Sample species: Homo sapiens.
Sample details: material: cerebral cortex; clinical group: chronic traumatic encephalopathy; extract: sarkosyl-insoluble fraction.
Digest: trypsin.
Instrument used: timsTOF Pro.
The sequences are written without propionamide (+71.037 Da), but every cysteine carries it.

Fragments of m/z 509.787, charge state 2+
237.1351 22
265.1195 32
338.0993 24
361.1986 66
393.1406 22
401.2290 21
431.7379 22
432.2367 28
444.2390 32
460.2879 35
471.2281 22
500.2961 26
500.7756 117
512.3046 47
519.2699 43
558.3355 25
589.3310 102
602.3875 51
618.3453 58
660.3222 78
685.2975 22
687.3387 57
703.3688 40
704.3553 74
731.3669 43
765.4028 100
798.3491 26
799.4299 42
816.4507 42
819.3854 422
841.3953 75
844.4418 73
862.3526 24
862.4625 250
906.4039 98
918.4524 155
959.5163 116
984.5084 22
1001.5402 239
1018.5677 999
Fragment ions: 519.2699 = y4, 618.3453 = y5 +V, 765.4028 = y6 +F, 862.4625 = y7 +P, 431.7379 = y7^2, 401.2290 = b3 +RPF, 500.2961 = b4 +V, 731.3669 = b6 +GC, 844.4418 = b7 +L, 444.2390 = y3-H2O, 237.1351 = b2-NH3, 703.3688 = a6, 816.4507 = a7, 500.7756 = parent-H2O^2
Top candidate: RPFVGCLR - very strong
PTMs: only the fixed ones
Chemical formula: C45H75N15O10S
Intensity explained: 23%
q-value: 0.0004
Protein: Contactin-associated protein 1 (CNTNAP1, P78357)
Location: 925-932
Protein's organism: Homo sapiens